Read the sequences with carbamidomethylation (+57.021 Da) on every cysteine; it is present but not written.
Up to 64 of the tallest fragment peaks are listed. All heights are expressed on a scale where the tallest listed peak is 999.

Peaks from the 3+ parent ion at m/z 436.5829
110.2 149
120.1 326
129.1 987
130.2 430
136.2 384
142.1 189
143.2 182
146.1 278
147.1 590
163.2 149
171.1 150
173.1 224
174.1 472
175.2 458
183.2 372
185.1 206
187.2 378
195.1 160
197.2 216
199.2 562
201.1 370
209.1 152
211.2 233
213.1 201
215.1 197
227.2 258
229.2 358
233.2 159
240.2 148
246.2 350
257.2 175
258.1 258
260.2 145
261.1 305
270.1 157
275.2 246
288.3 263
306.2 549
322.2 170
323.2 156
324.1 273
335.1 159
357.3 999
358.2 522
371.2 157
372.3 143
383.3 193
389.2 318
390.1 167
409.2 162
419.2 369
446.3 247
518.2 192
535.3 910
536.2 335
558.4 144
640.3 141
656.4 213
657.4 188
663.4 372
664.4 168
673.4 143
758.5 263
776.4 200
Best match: ILDW[+3.9949]IKPYQK (prob. 85%)
Formula: C63H98N14O16
Monoisotopic mass: 1306.7285 Da
Precursor error: -1.3 ppm
Intensity explained: 31%
Bonds covered: 6 of 9
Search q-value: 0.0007
Residues the ladder does not order: D3-W4, P7-Y8
Ions assigned:
129.1  y1-H2O
136.2  imm Y
147.1  y1
199.2  a2
209.1  b2-H2O
227.2  b2
257.2  y2-H2O
275.2  y2
389.2  y6 2+
518.2  y4-NH3
535.3  y4
536.2  y4 M+1
663.4  y5
664.4  y5 M+1
776.4  y6

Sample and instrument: The material is from Escherichia coli. Experimental condition: material: cell pellet; medium: Mueller-Hinton II broth; time: overnight culture. Enzymatic digestion was performed using trypsin. Measured on Orbitrap Fusion Lumos (HCD). Fragment masses are of low resolution, good to about 0.5 m/z.